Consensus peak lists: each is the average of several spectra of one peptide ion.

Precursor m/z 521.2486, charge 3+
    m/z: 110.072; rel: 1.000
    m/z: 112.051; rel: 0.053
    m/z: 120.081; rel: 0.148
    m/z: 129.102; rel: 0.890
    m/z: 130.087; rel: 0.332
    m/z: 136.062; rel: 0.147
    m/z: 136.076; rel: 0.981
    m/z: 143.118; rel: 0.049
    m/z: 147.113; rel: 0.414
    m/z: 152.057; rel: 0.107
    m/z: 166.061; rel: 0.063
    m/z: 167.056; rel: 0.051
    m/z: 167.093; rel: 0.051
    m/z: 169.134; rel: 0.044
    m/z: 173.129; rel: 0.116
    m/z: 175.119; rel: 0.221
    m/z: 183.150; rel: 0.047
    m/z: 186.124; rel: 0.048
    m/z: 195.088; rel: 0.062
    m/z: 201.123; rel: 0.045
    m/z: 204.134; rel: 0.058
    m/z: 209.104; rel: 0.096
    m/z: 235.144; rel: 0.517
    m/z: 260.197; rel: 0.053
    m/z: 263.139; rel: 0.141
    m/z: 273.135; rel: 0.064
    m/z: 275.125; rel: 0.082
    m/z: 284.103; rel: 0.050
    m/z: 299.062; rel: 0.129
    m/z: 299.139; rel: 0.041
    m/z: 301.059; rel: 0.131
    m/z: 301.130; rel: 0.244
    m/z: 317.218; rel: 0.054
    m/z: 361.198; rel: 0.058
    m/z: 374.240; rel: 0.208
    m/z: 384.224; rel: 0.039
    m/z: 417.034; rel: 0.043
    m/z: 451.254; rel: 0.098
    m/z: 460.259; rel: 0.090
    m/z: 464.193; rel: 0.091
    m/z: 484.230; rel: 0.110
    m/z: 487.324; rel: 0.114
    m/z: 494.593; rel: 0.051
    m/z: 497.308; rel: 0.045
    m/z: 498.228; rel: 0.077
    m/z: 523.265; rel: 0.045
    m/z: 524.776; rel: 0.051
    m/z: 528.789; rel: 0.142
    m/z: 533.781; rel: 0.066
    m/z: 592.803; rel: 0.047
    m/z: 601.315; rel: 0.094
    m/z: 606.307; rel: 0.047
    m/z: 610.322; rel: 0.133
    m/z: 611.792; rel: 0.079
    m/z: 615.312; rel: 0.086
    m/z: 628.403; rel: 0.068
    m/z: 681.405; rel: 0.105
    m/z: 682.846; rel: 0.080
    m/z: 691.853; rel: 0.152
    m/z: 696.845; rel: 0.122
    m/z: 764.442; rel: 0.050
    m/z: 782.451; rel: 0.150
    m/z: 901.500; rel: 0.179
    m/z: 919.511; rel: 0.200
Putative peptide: VYY[Phospho]HHTGHIGGIK
Confidence: more likely than not
Next best: VY[Phospho]YHHTGHIGGIK - less likely
From protein: Large ribosomal subunit protein uL13 (rplM, P0AA10)
Organism: Escherichia coli
Assignments, taking the likeliest candidate: 110.072 imm(H), 129.102 y1-H2O, 130.087 y1-NH3, 136.076 imm(Y), 147.113 y1, 167.093 GH-CO internal, 195.088 GH internal, 235.144 a2, 260.197 y2, 263.139 b2, 275.125 HH internal, 317.218 y3, 374.240 y4, 451.254 y9-H2O²⁺, 460.259 y9²⁺, 487.324 y5, 528.789 y10²⁺, 681.405 y7, 764.442 y8-H2O, 782.451 y8, 901.500 y9-H2O, 919.511 y9

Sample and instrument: The origin of the sample is Escherichia coli. Ions fragmented via HCD.